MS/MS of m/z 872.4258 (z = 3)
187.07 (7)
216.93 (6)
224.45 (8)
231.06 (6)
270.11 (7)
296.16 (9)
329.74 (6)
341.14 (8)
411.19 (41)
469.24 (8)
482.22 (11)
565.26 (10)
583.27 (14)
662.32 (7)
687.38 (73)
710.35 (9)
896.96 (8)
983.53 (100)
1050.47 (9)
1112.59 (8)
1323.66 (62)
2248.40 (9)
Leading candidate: [-17.0265]-QLADATPGSPSLGNPNEPAQPSNLTR - 90%
Theoretical neutral mass: 2614.2623 Da; Explained intensity: 84%; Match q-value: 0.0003; Measured neutral mass: 2614.256 Da
Peak identities:
187.07 (7) (internal AD)
216.93 (6) (?)
224.45 (8) (?)
231.06 (6) (?)
270.11 (7) (?)
296.16 (9) (b3)
329.74 (6) (?)
341.14 (8) (?)
411.19 (41) (b4)
469.24 (8) (internal PSLGN)
482.22 (11) (b5)
565.26 (10) (b6-H2O)
583.27 (14) (b6)
662.32 (7) (y12^2+)
687.38 (73) (y6)
710.35 (9) (y13-H2O^2+)
896.96 (8) (?)
983.53 (100) (y9)
1050.47 (9) (?)
1112.59 (8) (y10)
1323.66 (62) (y12)
2248.40 (9) (?)

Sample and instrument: The sample derives from Verticillium dahliae JR2. Sample conditions: strain: JR2; material: mycelium; medium: potato dextrose medium; time: 72 h growth; extract: GFP-Trap affinity pull-down. The protein sample was treated with trypsin for digestion. Source instrument: Q Exactive HF. Multiply charged fragments may be listed at their singly charged m/z, since the data were charge-deconvoluted.